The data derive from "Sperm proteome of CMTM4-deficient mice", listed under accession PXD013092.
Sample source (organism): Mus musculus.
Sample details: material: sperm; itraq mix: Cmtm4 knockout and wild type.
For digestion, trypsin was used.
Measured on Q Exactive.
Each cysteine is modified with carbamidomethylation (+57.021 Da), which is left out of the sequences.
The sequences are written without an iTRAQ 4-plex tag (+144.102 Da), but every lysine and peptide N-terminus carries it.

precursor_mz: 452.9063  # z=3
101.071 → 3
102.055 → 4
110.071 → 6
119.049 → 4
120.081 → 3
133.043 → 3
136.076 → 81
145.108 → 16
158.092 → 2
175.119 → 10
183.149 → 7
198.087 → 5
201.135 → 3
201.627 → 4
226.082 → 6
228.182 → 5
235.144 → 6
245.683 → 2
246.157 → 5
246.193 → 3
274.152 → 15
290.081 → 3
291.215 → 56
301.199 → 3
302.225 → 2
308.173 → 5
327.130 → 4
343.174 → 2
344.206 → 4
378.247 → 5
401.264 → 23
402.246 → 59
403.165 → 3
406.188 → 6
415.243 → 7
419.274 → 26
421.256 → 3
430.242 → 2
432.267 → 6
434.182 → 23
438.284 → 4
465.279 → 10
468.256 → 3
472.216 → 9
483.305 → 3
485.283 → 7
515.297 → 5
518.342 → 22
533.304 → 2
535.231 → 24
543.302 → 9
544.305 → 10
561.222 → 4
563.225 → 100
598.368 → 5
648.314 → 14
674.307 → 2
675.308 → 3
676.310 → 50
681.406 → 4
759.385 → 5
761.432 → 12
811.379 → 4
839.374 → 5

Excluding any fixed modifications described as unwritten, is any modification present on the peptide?
None to report.

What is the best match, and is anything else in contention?
ECELYVQK (prob. 0.99)

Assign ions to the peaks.
101.071 is immonium Q; 102.055 is immonium E; 133.043 is immonium C(cam); 136.076 is immonium Y; 145.108 is cleaved tag; 201.627 is y2-NH3^2; 246.157 is a1; 274.152 is b1; 290.081 is int(CE); 291.215 is y1; 401.264 is y2-H2O; 402.246 is y2-NH3; 403.165 is int(CEL); 406.188 is a2; 419.274 is y2; 434.182 is b2; 518.342 is y3; 535.231 is a3; 563.225 is b3; 648.314 is a4; 676.310 is b4; 681.406 is y4; 811.379 is a5; 839.374 is b5

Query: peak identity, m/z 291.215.
m/z 291.215 represents y1, namely the last residue (K), charge 1+.